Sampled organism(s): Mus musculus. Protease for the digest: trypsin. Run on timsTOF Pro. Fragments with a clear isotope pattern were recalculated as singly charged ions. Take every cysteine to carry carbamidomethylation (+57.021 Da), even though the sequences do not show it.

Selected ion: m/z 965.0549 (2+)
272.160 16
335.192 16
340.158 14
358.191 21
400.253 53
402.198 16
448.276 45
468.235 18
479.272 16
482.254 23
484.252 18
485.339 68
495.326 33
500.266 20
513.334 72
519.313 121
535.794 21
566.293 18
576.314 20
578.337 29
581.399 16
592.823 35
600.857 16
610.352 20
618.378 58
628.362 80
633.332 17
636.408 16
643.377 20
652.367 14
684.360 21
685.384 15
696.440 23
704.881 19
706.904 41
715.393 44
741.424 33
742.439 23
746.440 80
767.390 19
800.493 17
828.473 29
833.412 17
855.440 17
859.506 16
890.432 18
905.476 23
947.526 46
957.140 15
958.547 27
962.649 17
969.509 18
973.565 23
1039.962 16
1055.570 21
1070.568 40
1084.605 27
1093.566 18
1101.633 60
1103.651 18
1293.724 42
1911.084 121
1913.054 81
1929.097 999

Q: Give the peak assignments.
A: 272.160 int SAL, 335.192 y3, 400.253 b4, 448.276 y4, 484.252 int QNLQ, 495.326 b5-H2O, 513.334 b5, 519.313 y5, 535.794 b10^2+, 610.352 b6-H2O, 618.378 y6, 628.362 b6, 715.393 b7, 741.424 b14^2+, 746.440 y7, 828.473 b8, 973.565 y9, 1070.568 b10, 1084.605 y10-NH3, 1101.633 y10, 1293.724 b12-H2O, 1929.097 precursor

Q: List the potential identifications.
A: KSALLDSIQNLQVALTSK
Est. probability: 0.99

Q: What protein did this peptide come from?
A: Collagen alpha-3(VI) chain (Col6a3, E9PWQ3), residues 2463 to 2480.

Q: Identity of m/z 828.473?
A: It is b8 at m/z 828.473: the first 8 residues (KSALLDSI), charge 1+.

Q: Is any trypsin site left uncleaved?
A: 1, namely after K1.